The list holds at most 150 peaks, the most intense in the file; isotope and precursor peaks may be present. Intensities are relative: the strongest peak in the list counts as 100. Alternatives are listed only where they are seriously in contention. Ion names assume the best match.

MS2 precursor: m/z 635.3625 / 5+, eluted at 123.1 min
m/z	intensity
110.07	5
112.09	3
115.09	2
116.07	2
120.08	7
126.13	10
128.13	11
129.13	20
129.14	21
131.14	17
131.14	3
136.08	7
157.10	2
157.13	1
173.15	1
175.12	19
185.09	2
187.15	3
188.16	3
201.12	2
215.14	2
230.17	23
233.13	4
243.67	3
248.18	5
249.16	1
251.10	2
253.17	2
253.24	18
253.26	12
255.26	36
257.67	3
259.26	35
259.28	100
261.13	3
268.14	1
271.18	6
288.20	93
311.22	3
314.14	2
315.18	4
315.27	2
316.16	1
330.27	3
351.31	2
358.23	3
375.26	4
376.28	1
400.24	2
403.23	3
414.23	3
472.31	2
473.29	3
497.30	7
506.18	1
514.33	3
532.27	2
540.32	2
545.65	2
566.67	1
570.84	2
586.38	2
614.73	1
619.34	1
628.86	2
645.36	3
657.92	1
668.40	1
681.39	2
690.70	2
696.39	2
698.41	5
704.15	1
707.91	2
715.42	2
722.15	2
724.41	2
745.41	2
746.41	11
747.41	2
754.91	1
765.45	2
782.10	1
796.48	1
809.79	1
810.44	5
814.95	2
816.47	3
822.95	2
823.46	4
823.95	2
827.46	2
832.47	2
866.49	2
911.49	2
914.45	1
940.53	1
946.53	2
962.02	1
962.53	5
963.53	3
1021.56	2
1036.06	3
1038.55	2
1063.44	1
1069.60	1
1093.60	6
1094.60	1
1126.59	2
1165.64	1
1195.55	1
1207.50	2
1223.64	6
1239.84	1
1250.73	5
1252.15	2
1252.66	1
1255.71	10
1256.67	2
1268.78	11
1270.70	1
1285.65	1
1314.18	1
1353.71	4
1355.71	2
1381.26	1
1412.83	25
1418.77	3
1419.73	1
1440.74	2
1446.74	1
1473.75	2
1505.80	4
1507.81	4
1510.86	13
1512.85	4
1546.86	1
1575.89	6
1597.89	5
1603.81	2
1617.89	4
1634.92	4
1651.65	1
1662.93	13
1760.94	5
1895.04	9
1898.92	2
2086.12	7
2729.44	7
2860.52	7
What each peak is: 175.12 = y1 +R; 288.20 = y2 +L; 403.23 = y3 +D; 532.27 = y4 +E; 645.36 = y5 +I; 746.41 = y6 +T; 1250.73 = y8 +FK[+229.1629]; 1510.86 = y10 +PY; 1597.89 = y11 +S; 1760.94 = y12 +Y; 358.23 = b1 +[+229.1629]-Q; 514.33 = b2 +R; 257.67 = b2++; 827.46 = b5 +PSE; 414.23 = b5++; 1412.83 = b8 +IK[+229.1629]D; 1575.89 = b9 +Y; 1662.93 = b10 +S; 962.02 = b12++ +PY; 690.70 = b13+++ +F; 809.79 = b14+++ +K[+229.1629]; 962.53 = b18+++; 271.18 = y2-NH3; 497.30 = b2-NH3; 249.16 = b2-NH3++; 681.39 = b4-NH3; 810.44 = b5-NH3; 823.46 = b10-NH3++; 1255.71 = b15-H2O++; 1634.92 = a10; 314.14 = int PSE; 586.38 = int IK[+229.1629]D; 668.40 = int YFK[+229.1629]; 715.42 = int EIK[+229.1629]D; 765.45 = int PYFK[+229.1629]; 112.09 = immonium R-NH3; 120.08 = immonium F; 136.08 = immonium Y; 230.17 = cleaved tag; 126.13 = reporter ion; 128.13 = reporter ion; 129.13 = reporter ion; 129.14 = reporter ion; 131.14 = reporter ion; 131.14 = reporter ion; 747.41 = y6 isotope
Rank 1: [+229.1629]-QRPSEIK[+229.1629]DYSPYFK[+229.1629]TIEDLR
Confidence: near certain
Explained intensity: 47%; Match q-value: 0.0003; Source protein: Keratin, type I cytoskeletal 16 (KRT16, P08779)

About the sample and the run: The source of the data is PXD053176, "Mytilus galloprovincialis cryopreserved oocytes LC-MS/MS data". The sample under study is from Mytilus galloprovincialis. Experimental condition: material: oocytes; multiplexed conditions: seawater control, DMSO 1.5 M, ethylene glycol 1.5 M, each cryoprotectant with flash freezing or monitored slow freezing; fraction: 8. Digestion of the proteins employed trypsin. The data come from LTQ Orbitrap Elite.